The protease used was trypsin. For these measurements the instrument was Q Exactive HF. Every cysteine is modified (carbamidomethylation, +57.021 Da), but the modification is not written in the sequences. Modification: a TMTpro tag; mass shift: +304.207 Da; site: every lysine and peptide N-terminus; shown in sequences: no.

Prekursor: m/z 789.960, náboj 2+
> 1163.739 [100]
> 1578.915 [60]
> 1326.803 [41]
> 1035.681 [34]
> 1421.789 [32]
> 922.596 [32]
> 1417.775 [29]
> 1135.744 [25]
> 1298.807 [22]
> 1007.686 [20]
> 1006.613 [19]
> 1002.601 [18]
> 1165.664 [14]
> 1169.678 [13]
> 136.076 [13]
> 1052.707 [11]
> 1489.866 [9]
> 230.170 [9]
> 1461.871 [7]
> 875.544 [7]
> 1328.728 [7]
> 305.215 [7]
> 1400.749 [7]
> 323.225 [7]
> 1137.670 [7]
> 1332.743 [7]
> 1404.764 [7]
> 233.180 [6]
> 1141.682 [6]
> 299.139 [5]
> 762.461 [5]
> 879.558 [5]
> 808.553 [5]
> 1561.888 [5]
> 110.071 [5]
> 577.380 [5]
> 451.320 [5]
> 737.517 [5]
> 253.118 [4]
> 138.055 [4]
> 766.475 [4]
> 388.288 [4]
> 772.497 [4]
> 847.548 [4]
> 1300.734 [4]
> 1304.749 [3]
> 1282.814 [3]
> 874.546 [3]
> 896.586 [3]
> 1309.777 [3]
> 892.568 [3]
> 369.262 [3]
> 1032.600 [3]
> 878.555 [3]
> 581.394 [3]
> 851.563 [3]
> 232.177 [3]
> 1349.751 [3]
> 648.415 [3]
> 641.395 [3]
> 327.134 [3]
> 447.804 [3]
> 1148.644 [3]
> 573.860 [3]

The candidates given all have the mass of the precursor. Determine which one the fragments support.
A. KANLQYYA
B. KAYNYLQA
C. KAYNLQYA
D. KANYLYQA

KANLQYYA (A).

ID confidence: 99%
Identified fragments:
136.076	Imm-Y
253.118	y2
305.215	cleaved tag
573.860	b5-NH3²⁺
737.517	b1
808.553	b2
922.596	b3
1007.686	a4
1035.681	b4
1135.744	a5
1163.739	b5
1298.807	a6
1309.777	b6-NH3
1326.803	b6
1461.871	a7
1489.866	b7
1578.915	p